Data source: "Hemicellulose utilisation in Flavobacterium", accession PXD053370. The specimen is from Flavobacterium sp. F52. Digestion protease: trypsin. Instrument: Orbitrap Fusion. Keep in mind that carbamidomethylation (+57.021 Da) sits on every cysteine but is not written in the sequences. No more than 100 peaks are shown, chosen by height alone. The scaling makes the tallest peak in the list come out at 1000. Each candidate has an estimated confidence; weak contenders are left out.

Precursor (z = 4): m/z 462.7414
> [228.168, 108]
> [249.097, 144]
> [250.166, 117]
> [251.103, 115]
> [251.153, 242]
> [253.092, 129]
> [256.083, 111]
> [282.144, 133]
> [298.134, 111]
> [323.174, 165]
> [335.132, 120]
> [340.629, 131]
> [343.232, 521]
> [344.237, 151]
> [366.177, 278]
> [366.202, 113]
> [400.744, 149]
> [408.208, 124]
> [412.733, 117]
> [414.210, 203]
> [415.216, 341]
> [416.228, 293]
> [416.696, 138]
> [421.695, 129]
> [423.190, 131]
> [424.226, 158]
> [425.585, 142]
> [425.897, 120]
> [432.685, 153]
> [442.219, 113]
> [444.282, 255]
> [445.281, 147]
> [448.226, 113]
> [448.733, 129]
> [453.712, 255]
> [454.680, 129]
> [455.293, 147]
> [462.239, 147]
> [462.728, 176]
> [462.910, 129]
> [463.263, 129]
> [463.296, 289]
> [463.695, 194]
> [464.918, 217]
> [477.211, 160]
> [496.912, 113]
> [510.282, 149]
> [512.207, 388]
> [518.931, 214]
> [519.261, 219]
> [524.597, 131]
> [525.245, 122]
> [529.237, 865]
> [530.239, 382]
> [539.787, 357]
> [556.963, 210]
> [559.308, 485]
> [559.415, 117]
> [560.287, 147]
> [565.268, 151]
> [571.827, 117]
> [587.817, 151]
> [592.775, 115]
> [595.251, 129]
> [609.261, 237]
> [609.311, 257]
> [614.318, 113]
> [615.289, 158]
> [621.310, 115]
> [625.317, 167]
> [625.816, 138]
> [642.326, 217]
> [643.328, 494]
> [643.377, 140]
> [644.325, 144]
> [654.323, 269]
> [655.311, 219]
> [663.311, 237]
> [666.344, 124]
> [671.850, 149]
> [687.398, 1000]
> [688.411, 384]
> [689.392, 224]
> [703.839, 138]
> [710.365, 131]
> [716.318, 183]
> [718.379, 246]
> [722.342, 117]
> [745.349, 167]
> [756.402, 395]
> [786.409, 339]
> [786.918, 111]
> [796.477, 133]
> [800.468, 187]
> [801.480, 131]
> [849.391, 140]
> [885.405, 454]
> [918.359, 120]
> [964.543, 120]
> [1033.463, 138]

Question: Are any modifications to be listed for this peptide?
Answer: No, none.

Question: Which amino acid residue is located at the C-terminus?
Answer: K, that is, lysine.

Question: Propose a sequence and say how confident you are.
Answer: YIHDLQDYIKDTPVK (99%)

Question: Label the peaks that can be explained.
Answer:
- 228.168: y2-H2O
- 343.232: y3
- 344.237: y3 M+1
- 366.177: internal IHD
- 400.744: y7^2
- 414.210: b3
- 444.282: y4
- 445.281: y4 M+1
- 524.597: y13^3
- 529.237: b4
- 530.239: b4 M+1
- 539.787: y9^2
- 559.308: y5
- 642.326: b5
- 687.398: y6
- 786.409: y13^2
- 786.918: y13^2 M+1
- 800.468: y7
- 885.405: b7

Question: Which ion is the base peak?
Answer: The identity of the m/z 687.398 peak is y6: the last 6 residues (KDTPVK), charge 1+.

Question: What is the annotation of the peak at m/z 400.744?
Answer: At m/z 400.744: y7^2, corresponding to the last 7 residues (IKDTPVK), charge 2+.

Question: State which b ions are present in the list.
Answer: b3, b4, b5 and b7.